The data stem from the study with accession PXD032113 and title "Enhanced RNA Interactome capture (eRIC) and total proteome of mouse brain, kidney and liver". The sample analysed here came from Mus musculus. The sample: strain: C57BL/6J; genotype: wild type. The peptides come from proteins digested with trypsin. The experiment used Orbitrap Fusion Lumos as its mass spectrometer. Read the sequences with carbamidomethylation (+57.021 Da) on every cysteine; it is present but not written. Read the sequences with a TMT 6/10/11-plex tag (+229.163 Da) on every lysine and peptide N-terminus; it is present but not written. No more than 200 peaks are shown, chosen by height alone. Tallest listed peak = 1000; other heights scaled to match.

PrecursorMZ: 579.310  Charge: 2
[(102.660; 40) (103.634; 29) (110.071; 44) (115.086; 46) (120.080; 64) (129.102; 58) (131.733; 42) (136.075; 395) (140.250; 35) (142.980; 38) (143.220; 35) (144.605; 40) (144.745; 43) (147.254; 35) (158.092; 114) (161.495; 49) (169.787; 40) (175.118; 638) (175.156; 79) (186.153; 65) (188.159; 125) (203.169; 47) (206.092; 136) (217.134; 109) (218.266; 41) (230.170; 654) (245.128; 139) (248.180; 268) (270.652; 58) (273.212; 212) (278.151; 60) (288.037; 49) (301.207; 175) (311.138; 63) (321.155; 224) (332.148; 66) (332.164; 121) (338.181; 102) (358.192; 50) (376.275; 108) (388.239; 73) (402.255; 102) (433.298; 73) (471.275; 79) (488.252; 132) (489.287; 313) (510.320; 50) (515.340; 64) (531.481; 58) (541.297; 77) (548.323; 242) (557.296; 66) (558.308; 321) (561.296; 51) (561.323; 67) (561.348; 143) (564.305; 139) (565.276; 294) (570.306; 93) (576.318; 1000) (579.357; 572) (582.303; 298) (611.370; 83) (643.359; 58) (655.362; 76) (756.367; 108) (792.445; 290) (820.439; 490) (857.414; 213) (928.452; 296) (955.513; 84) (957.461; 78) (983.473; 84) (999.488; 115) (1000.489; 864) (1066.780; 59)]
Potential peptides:
* ATSSPFYR - 99%
Mods: only the fixed ones
Formula: C50[13C]4H81N12[15N]O15
Share of listed intensity explained: 57%
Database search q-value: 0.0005
Taxon: Mus musculus
Neutral mass: 1156.605 Da
Residues whose order the peaks leave open: P5-F6
Fragment assignments: 120.080 -> immonium F | 136.075 -> immonium Y | 158.092 -> y1-NH3 | 175.118 -> y1 | 217.134 -> int(PF-CO) | 230.170 -> intact tag | 245.128 -> int(PF) | 273.212 -> a1 | 301.207 -> b1 | 311.138 -> int(FY) | 321.155 -> y2-NH3 | 338.181 -> y2 | 402.255 -> b2 | 471.275 -> b3-H2O | 489.287 -> b3 | 548.323 -> a4 | 558.308 -> b4-H2O | 565.276 -> y4-NH3 | 570.306 -> precursor-H2O 2+ | 576.318 -> b4 | 582.303 -> y4 | 655.362 -> b5-H2O | 756.367 -> y6 | 792.445 -> a6 | 820.439 -> b6 | 857.414 -> y7